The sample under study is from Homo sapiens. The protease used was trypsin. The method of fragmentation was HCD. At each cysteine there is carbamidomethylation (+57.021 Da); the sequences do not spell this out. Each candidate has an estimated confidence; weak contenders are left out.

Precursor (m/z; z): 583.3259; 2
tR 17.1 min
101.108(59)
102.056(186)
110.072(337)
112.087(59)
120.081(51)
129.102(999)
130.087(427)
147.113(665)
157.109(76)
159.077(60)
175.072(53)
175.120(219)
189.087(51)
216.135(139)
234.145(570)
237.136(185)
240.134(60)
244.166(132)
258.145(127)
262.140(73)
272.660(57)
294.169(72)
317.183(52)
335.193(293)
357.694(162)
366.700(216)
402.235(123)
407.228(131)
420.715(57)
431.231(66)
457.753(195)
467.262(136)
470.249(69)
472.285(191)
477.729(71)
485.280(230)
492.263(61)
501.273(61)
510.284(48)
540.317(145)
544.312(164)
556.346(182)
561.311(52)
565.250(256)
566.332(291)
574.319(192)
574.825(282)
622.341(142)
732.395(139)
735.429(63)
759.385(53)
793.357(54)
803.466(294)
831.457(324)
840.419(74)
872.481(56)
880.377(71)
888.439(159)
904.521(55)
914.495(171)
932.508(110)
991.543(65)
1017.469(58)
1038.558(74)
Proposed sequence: RHHLSTVTSK
Match confidence: 99%
Other candidates: none in contention
Chemical formula: C49H84N18O15; Bond coverage: 7 of 9; From protein: Protein zwilch homolog (ZWILCH, Q9H900); Location: 192-201; Order not shown by the fragments: R1-H2, S5-T6
Annotation:
101.108(59) (imm. K)
102.056(186) (unknown)
110.072(337) (imm. H)
112.087(59) (imm. R-NH3)
120.081(51) (unknown)
129.102(999) (y1-H2O)
130.087(427) (y1-NH3)
147.113(665) (y1)
157.109(76) (unknown)
159.077(60) (unknown)
175.072(53) (unknown)
175.120(219) (unknown)
189.087(51) (internal-ST)
216.135(139) (y2-H2O)
234.145(570) (y2)
237.136(185) (unknown)
240.134(60) (unknown)
244.166(132) (unknown)
258.145(127) (unknown)
262.140(73) (unknown)
272.660(57) (unknown)
294.169(72) (b2)
317.183(52) (y3-H2O)
335.193(293) (y3)
357.694(162) (b6-H2O²⁺)
366.700(216) (b6²⁺)
402.235(123) (unknown)
407.228(131) (b7-H2O²⁺)
420.715(57) (unknown)
431.231(66) (b3)
457.753(195) (b8-H2O²⁺)
467.262(136) (unknown)
470.249(69) (unknown)
472.285(191) (unknown)
477.729(71) (unknown)
485.280(230) (unknown)
492.263(61) (unknown)
501.273(61) (b9-H2O²⁺)
510.284(48) (unknown)
540.317(145) (unknown)
544.312(164) (b4)
556.346(182) (unknown)
561.311(52) (unknown)
565.250(256) (unknown)
566.332(291) (unknown)
574.319(192) (prec-H2O²⁺)
574.825(282) (unknown)
622.341(142) (y6)
732.395(139) (b6)
735.429(63) (y7)
759.385(53) (unknown)
793.357(54) (unknown)
803.466(294) (a7)
831.457(324) (b7)
840.419(74) (unknown)
872.481(56) (y8)
880.377(71) (unknown)
888.439(159) (unknown)
904.521(55) (unknown)
914.495(171) (b8-H2O)
932.508(110) (b8)
991.543(65) (y9-H2O)
1017.469(58) (unknown)
1038.558(74) (unknown)